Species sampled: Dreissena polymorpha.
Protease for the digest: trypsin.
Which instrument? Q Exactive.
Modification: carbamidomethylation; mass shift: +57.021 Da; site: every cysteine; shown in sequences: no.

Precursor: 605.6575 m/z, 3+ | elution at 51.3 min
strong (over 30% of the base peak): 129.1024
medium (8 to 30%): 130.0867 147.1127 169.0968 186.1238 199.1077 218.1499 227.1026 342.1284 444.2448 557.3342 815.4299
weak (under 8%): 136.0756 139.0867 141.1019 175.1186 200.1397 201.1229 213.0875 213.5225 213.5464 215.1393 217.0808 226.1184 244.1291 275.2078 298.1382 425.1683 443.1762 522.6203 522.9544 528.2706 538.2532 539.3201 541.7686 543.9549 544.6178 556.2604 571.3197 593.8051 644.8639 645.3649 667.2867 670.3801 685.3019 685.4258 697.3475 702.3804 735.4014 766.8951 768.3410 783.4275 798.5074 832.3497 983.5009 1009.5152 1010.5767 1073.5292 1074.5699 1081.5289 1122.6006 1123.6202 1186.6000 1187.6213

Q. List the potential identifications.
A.
1) GKPEDTLEM[Oxidation]LKLPEAK - confident

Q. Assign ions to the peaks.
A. y_1 at 147.1127 | y_2 at 218.1499 | y_4 at 444.2448 | y_5 at 557.3342 | y_6 at 685.4258 | y_7 at 798.5074 | y_11^2+ at 644.8639 | y_12^2+ at 702.3804 | y_13^2+ at 766.8951 | y_14^2+ at 815.4299 | y_14^3+ at 543.9549 | b_2 at 186.1238 | y_1-18 at 129.1024 | y_1-17 at 130.0867 | y_2-18 at 200.1397 | y_2-17 at 201.1229 | y_5-18 at 539.3201 | y_12-64^2+ at 670.3801 | y_14-64^2+ at 783.4275 | b_2-17 at 169.0968 | int(PEA) at 298.1382 | int(PED) at 342.1284 | int(PEDT) at 443.1762 | int(PEDTL) at 556.2604 | int(PEDTLE) at 685.3019 | y_11^2+ M+1 at 645.3649